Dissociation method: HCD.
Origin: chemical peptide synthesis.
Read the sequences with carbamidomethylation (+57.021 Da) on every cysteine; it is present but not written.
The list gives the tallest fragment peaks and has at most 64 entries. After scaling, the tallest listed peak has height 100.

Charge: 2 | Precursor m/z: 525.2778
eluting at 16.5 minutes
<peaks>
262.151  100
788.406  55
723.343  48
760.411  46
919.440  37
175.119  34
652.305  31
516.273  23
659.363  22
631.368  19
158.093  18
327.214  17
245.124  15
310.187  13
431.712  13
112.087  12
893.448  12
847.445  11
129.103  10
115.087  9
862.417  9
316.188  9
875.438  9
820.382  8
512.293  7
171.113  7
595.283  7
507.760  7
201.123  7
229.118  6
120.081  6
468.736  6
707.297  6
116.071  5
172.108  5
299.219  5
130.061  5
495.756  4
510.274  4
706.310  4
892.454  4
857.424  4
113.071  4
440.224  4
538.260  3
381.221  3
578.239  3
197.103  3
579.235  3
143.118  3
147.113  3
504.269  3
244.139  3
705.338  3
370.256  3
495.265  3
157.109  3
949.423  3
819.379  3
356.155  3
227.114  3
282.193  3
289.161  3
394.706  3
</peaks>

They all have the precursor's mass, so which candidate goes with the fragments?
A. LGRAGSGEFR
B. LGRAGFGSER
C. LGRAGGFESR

Answer: C

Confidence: 99%
Assigned peaks:
imm R-NH3 112.087
imm F 120.081
a2+ 143.118
y1-H2O+ 157.109
y1-NH3+ 158.093
b2+ 171.113
y1+ 175.119
y2-H2O+ 244.139
y2-NH3+ 245.124
y2+ 262.151
a3+ 299.219
b3-NH3+ 310.187
b3+ 327.214
b4-NH3+ 381.221
b8++ 394.706
y8-NH3++ 431.712
y8++ 440.224
y9++ 468.736
b6-NH3+ 495.265
b6+ 512.293
precursor-H2O++ 516.273
y4+ 538.260
y5+ 595.283
a7+ 631.368
y6+ 652.305
b7+ 659.363
y7-H2O+ 705.338
y7-NH3+ 706.310
y7+ 723.343
a8+ 760.411
b8+ 788.406
a9+ 847.445
b9-H2O+ 857.424
y8-NH3+ 862.417
b9+ 875.438
y9-NH3+ 919.440